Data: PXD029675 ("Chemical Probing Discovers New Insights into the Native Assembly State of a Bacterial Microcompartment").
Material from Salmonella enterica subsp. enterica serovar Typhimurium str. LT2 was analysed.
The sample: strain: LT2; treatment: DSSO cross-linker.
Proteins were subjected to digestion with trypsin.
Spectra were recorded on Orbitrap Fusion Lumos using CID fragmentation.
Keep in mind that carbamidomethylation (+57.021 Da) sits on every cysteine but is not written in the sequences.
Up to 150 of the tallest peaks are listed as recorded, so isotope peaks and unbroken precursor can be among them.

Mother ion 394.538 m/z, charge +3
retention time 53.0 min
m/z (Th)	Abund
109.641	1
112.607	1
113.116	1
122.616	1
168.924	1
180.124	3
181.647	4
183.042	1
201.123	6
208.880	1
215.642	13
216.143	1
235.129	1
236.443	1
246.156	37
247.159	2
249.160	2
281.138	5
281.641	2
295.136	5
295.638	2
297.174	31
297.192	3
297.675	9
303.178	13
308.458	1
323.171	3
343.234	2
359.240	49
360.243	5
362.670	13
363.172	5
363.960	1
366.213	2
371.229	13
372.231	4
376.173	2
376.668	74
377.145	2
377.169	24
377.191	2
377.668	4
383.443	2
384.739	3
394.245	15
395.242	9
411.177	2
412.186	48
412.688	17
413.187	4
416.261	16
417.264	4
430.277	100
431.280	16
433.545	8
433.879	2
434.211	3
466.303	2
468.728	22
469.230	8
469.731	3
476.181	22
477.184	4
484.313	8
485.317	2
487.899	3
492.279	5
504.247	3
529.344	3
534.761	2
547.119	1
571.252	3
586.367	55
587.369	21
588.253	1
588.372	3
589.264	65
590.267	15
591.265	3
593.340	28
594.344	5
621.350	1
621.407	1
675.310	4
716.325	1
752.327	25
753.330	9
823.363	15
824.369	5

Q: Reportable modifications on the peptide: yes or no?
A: The answer is no.

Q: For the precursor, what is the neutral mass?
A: Multiplying (m/z − 1.00728) by 3 gives a neutral mass of 1180.592 Da.

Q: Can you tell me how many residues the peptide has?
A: Peptide length = 10 residues.

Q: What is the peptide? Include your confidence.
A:
1. LSDCLYALAR, probability 0.99

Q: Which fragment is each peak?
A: y4 430.277, b5 589.264, y3 359.240, y2 246.156, y5^2+ 297.174, y5 593.340, b6 752.327, b4 476.181, y4 isotope 431.280, b5 isotope 590.267, b7 823.363, y4^2+ 215.642, y5^2+ isotope 297.675, b6 isotope 753.330, b2 201.123, y3 isotope 360.243, b7 isotope 824.369, y5 isotope 594.344, b4 isotope 477.184, y3^2+ 180.124, b5-H2O 571.252, y2 isotope 247.159, y9^2+ 534.761, y4^2+ isotope 216.143

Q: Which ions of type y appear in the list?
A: y2, y3, y4, y5 and y9.

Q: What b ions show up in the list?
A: b2, b4, b5, b6 and b7.

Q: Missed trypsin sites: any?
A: No site was missed.

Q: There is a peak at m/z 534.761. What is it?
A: The ion at m/z 534.761 is y9^2+, corresponding to the last 9 residues (SDCLYALAR), charge 2+.